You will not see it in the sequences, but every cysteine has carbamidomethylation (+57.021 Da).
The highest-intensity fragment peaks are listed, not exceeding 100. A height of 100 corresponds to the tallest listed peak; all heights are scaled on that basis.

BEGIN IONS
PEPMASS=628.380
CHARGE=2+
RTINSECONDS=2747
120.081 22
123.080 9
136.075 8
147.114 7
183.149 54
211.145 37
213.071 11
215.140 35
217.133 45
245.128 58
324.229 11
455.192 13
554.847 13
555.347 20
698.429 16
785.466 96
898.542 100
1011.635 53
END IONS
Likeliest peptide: FPILSANIRPK, very strong, 99%
PTMs: none | Molecular formula: C59H98N16O14 | Theoretical neutral mass: 1254.7448 Da | Intensity explained: 84% | Bond coverage: 6 of 10 | Residues whose order the peaks leave open: A6-P10
What each peak is: 120.08 (imm. F); 147.11 (y1+); 183.15 (internal-PI-CO); 211.15 (internal-PI); 217.13 (a2+); 245.13 (b2+); 324.23 (internal-PIL); 554.85 (y10++); 698.43 (y6+); 785.47 (y7+); 898.54 (y8+); 1011.64 (y9+)

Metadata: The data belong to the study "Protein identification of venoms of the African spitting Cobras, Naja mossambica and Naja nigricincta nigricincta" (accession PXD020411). Organisms in this study: Naja mossambica and Naja nigricincta nigricincta. Sample details: material: venom; extract: unstained SDS-PAGE, in-gel trypsin digestion; method: DDA re-run with precursor exclusion list. Protein cleavage by trypsin.